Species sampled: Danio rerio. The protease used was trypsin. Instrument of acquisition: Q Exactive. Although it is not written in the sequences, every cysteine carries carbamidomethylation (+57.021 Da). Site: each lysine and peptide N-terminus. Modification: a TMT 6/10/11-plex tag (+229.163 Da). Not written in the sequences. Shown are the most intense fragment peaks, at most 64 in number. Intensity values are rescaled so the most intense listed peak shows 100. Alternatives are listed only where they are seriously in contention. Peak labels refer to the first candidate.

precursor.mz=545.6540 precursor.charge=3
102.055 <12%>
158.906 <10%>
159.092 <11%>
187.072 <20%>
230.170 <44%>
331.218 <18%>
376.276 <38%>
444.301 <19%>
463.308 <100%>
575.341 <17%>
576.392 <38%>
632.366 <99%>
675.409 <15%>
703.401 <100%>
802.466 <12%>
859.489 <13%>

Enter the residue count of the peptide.
Peptide length = 12 residues.

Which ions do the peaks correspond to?
y1 = 376.276 | y2 = 463.308 | y3 = 576.392 | b1 = 331.218 | b2 = 444.301 | b3 = 575.341 | b4 = 632.366 | b5 = 703.401 | b6 = 802.466 | b7 = 859.489 | a5 = 675.409 | internal GE = 187.072 | immonium E = 102.055 | intact tag = 230.170

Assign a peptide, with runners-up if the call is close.
1) TIMGAVGEAISK (99%)

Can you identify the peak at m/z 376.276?
The signal at m/z 376.276 is annotated y1: the last residue (K), charge 1+.

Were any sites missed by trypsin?
Count: 0.

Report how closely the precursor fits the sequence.
The calculated m/z equals 545.6566; accordingly, the error equals -4.7 ppm.